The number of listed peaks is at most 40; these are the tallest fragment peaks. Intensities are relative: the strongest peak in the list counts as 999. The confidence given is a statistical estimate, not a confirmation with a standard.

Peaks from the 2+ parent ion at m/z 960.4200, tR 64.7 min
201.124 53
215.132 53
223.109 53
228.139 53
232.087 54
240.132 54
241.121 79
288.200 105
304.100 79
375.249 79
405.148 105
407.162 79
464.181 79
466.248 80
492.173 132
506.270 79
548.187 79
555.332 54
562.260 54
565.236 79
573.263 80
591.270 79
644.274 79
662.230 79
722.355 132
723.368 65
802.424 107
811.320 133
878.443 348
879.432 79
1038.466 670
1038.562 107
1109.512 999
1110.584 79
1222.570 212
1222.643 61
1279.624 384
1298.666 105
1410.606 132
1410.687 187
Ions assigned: y(2) at 288.200, y(4) at 506.270, y(6) at 722.355, y(8) at 878.443, y(9) at 1038.466, y(10) at 1109.512, y(11) at 1222.570, y(12) at 1279.624, b(8) at 811.320, b(5)-H2O at 492.173, internal SL at 201.124
Call: SGSYDMGLAC[Carbamidomethyl]GVESMSLR
Confidence in the match: fairly confident
Mods: carbamidomethylation on C10; Elemental formula: C77H126N22O29S3; Calculated monoisotopic mass: 1918.8223 Da; Error: +1.6 ppm; Bonds covered: 8 of 17; Protein's organism: Oncorhynchus mykiss; Residues whose order the peaks leave open: S1-M6, G11-V12, E13-S14, M15-S16, L17-R18

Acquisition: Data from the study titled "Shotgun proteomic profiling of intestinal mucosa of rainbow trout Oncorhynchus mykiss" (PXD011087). The sample was obtained from Oncorhynchus mykiss. The sample: material: posterior intestinal mucosa; treatment: Yersinia ruckeri biotype 2 (A7959-11) bath exposure; time: 3 days post exposure; extract: FASP tryptic digest. Enzyme used for proteolysis: trypsin. Data were collected on TripleTOF 5600.